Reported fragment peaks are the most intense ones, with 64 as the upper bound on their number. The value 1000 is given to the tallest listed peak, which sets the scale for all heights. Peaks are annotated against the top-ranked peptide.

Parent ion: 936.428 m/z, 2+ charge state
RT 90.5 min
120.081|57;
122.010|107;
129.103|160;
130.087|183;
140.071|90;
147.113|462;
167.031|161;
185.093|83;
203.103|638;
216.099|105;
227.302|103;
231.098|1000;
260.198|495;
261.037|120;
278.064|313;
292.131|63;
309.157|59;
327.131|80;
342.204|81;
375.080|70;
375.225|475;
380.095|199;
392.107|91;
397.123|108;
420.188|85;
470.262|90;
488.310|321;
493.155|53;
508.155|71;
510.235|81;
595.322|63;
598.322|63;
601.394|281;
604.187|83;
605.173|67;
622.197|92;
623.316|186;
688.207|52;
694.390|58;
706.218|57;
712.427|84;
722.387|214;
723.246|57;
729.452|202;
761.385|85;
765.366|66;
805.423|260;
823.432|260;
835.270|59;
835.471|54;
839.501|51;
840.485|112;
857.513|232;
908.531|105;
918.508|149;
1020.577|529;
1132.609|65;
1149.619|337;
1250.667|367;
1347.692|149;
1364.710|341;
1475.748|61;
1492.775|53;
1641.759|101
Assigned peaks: y1 +K 147.11 | y2 +I 260.20 | y3 +D 375.23 | y4 +L 488.31 | y5 +L 601.39 | y6 +Q 729.45 | y7 +Q 857.51 | y8 +Y 1020.58 | y9 +E 1149.62 | y10 +T 1250.67 | y11 +N 1364.71 | y12 +Q 1492.78 | y13 +C[+45.9877] 1641.76 | b2 +TE 231.10 | b3 +C[+45.9877] 380.10 | b4 +Q 508.16 | b5 +N 622.20 | b6 +T 723.25 | y1-H2O 129.10 | y1-NH3 130.09 | y6-NH3 712.43 | y7-H2O 839.50 | y7-NH3 840.49 | y11-NH3 1347.69 | y12-NH3 1475.75 | b5-H2O 604.19 | b5-NH3 605.17 | b6-NH3 706.22 | b7-NH3 835.27 | a2 203.10 | int(NT) 216.10 | int(C[+45.9877]Q) 278.06 | int(YQ) 292.13 | int(LLD) 342.20 | int(C[+45.9877]QN) 392.11 | int(YQQ) 420.19 | int(QLLD) 470.26 | int(C[+45.9877]QNT) 493.16
Peptide matches:
1. TEC[+45.9877]QNTEYQQLLDIK [0.99]
Modifications: methylthio (MMTS) blocking on C3
Monoisotopic mass: 1870.8441 Da
Matched intensity: 75%
Protein match: Keratin, type I cytoskeletal 10 (KRT10, P13645)
Cleavage: one end was not made by the enzyme
Stretches of unproven order: T1-E2

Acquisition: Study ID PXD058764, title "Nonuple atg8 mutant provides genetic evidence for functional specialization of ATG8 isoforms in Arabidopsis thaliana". Taxon: Arabidopsis thaliana. Conditions of this sample: strain: Col-0; material: seedlings, 7-day-old; extract: streptavidin pull-down of biotinylated proteins, on-bead trypsin digest. The enzyme used for digestion was trypsin. Instrument and fragmentation method: Orbitrap Exploris 480, HCD.